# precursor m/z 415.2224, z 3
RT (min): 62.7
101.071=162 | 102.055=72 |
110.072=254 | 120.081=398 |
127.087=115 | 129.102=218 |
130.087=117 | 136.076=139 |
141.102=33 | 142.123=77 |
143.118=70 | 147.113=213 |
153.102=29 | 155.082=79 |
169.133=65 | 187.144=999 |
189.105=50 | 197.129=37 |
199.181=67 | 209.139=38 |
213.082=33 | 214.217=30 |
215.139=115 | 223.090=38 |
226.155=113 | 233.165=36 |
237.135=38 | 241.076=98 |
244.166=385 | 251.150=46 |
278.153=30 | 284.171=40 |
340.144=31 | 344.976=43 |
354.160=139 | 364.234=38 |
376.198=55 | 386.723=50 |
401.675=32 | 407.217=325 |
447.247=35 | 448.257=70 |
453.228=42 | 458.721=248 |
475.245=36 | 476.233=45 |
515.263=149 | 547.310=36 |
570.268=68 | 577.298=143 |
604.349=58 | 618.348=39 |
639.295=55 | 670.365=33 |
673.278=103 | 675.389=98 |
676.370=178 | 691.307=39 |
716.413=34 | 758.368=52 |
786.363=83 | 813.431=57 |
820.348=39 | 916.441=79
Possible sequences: {"TIICHVEGFPK": 0.99}
Modified residues: none; Chemical formula: C57H90N14O15S; Monoisotopic mass: 1242.6431 Da; Precursor error: +1.8 ppm; Backbone bonds with an ion: 8 of 10; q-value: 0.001; Species: Mus musculus; Precursor neutral mass: 1242.645 Da; Residues the ladder does not order: T1-I2, G8-F9
Fragment assignments:
* 102.055 = immonium E
* 110.072 = immonium H
* 120.081 = immonium F
* 129.102 = y1-H2O
* 130.087 = y1-NH3
* 147.113 = y1
* 187.144 = a2
* 197.129 = b2-H2O
* 209.139 = int HV-CO
* 213.082 = int CH-CO
* 215.139 = b2
* 226.155 = y2-H2O
* 237.135 = int HV
* 241.076 = int CH
* 244.166 = y2
* 340.144 = int CHV
* 354.160 = int ICH
* 407.217 = y7(2+)
* 448.257 = y4
* 453.228 = int ICHV
* 458.721 = y8(2+)
* 515.263 = y9(2+)
* 577.298 = y5
* 676.370 = y6
* 813.431 = y7
* 916.441 = y8

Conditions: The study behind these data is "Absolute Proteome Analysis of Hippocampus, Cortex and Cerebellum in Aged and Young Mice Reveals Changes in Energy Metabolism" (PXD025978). This one is from Mus musculus. Sample details: strain: C57BL/10J; extract: SDS lysate, MED FASP LysC and trypsin digest. Cleaved with trypsin. The measurements used Q Exactive HF as the mass spectrometer and HCD for fragmentation.